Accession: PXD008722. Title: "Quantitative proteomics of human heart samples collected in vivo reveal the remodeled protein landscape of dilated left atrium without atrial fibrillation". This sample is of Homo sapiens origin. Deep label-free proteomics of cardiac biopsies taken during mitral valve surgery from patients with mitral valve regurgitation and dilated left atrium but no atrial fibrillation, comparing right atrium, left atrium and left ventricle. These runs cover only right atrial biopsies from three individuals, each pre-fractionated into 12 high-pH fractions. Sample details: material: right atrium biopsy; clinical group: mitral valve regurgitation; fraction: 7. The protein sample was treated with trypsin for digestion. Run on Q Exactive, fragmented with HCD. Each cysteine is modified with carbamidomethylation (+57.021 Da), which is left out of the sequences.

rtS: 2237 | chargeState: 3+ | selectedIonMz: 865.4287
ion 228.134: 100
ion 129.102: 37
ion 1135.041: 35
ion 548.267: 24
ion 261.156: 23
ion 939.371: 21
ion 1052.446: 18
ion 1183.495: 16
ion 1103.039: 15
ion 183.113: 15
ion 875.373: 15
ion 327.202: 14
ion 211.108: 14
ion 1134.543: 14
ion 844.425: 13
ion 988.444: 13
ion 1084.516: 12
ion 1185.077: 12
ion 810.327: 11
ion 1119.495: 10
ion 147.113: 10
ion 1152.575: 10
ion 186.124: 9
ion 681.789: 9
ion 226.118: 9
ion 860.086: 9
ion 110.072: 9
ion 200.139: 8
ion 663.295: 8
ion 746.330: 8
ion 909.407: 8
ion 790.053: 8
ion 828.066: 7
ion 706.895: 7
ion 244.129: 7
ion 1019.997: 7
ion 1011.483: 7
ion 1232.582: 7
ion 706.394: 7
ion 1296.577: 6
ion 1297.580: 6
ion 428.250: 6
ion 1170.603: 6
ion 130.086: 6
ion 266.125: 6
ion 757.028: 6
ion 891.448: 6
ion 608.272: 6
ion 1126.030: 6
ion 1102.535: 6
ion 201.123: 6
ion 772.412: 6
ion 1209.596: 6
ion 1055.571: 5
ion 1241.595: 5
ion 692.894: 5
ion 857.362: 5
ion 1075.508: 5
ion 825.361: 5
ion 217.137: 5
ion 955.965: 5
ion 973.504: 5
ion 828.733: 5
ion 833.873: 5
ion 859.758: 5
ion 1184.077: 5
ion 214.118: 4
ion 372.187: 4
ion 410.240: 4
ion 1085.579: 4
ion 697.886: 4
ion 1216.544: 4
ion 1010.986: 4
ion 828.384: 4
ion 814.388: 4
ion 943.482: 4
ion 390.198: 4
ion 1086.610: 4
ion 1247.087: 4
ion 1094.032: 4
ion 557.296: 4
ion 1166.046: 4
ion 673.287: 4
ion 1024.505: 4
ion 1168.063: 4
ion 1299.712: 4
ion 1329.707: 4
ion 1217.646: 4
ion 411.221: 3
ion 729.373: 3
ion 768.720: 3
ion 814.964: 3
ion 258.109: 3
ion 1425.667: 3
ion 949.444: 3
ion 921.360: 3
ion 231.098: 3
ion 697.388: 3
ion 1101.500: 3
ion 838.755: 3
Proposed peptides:
  LNVTEQEKIDKLMIEM(+15.99)DGTENK | 0.99
PTMs: oxidation on M16; Monoisotopic mass: 2593.2615 Da; From protein: Alpha-enolase (ENO1, P06733); Measured neutral mass: 2593.264 Da; Residues whose order the peaks leave open: L1-N2, Q6-E7, K8-I9, G18-T19
Labelled peaks:
b2: 228.13
y1-H2O: 129.10
y19++ M+1: 1135.04
y5: 548.27
y2: 261.16
y8: 939.37
y9: 1052.45
y10: 1183.50
b19++: 1103.04
internal VT-H2O: 183.11
y8-CH4SO: 875.37
b3: 327.20
b2-NH3: 211.11
y19++: 1134.54
y7: 810.33
y10-CH4SO: 1119.50
y1: 147.11
internal NV-CO: 186.12
prec-NH3+++ M+1: 860.09
a2: 200.14
y6: 663.30
y7-CH4SO: 746.33
b12++ M+1: 706.90
y2-NH3: 244.13
y17-NH3++ M+1: 1011.48
y21-NH3++: 1232.58
b12++: 706.39
y11: 1296.58
y11 M+1: 1297.58
b4: 428.25
b10: 1170.60
y1-NH3: 130.09
y5-NH3++: 266.13
y19-NH3++: 1126.03
y19-CH4SO++: 1102.54
internal VT: 201.12
b9: 1055.57
y18-NH3++: 1075.51
prec-NH3+++: 859.76
y20++: 1184.08
internal NV: 214.12
y3-H2O: 372.19
b4-H2O: 410.24
b12-NH3++: 697.89
y17-NH3++: 1010.99
b7: 814.39
y3: 390.20
b19-H2O++: 1094.03
b5: 557.30
b4-NH3: 411.22
internal EQ: 258.11
y8-H2O: 921.36
internal TE: 231.10
b12-H2O++: 697.39